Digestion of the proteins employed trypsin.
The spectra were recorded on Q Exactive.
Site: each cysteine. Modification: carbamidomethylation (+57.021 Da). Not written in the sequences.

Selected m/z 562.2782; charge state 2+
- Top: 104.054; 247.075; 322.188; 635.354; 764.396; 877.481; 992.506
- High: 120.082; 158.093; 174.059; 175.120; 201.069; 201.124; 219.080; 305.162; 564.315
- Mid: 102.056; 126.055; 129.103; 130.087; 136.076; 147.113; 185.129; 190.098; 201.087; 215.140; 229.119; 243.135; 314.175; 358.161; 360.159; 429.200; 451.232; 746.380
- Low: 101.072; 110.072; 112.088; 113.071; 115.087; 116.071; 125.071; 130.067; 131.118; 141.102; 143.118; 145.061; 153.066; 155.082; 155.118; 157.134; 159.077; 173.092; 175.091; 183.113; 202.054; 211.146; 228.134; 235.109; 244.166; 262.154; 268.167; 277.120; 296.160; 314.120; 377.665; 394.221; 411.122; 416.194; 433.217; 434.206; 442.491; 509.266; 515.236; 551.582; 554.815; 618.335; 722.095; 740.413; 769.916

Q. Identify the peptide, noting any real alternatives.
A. MDIEALEFR [99%]

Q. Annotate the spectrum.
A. y6 at 764.396, y5 at 635.354, b2 at 247.075, y2 at 322.188, imm. M at 104.054, y8 at 992.506, y7 at 877.481, y1 at 175.120, a2 at 219.080, imm. F at 120.082, y4 at 564.315, DI-28 internal at 201.124, y1-17 at 158.093, y2-17 at 305.162, IE internal at 243.135, IEA internal at 314.175, IE-28 internal at 215.140, y6-18 at 746.380, y3 at 451.232, AL internal at 185.129, DI internal at 229.119, DIE internal at 358.161, EA internal at 201.087, b3 at 360.159, DIEA internal at 429.200, imm. E at 102.056, AL-28 internal at 157.134, EA-28 internal at 173.092, imm. R-17 at 112.088, y3-17 at 434.206, EF internal at 277.120, y3-18 at 433.217, IEA-18 internal at 296.160

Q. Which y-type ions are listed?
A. y1, y2, y3, y4, y5, y6, y7 and y8.